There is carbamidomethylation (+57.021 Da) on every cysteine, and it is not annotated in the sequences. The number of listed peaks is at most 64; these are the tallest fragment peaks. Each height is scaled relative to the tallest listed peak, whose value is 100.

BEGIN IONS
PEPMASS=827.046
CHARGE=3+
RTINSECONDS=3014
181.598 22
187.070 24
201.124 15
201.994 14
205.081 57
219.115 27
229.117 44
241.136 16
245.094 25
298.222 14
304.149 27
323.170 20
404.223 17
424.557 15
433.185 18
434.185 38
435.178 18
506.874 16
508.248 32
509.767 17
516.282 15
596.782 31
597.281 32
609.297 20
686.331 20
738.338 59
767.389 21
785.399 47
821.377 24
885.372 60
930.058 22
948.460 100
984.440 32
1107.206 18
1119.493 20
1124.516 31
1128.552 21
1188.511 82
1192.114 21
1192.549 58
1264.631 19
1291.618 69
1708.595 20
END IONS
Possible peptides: {"IDAEEKVYPM[+15.9949]VPPGAANTEM[+15.9949]VGE": "90%"}
Calculated monoisotopic mass: 2478.1294 Da; Intensity explained: 59%; Bonds covered: 8 of 22; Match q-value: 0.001; Neutral mass: 2478.116 Da; Order taken from the database: I1-D2, A3-K6, P9-M10, P12-M20, G22-E23
Peak identities: {"b8": 948.460, "y12": 1188.511, "b11": 1291.618, "b10": 1192.549, "y2": 205.081, "b7": 785.399, "b2": 229.117, "b10²⁺+i": 597.281, "internal PPGAAN": 508.248, "y12-CH4SO": 1124.516, "b10²⁺": 596.782, "y3": 304.149, "internal PM[+15.9949]": 245.094, "parent-NH3³⁺": 821.377, "y2-H2O": 187.070, "b10-CH4SO": 1128.552, "b7-H2O": 767.389, "b6": 686.331, "internal PPGA": 323.170, "a2": 201.124}

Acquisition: The peptides come from proteins digested with trypsin. Fragment spectra were generated by HCD and measured on Orbitrap Fusion Lumos.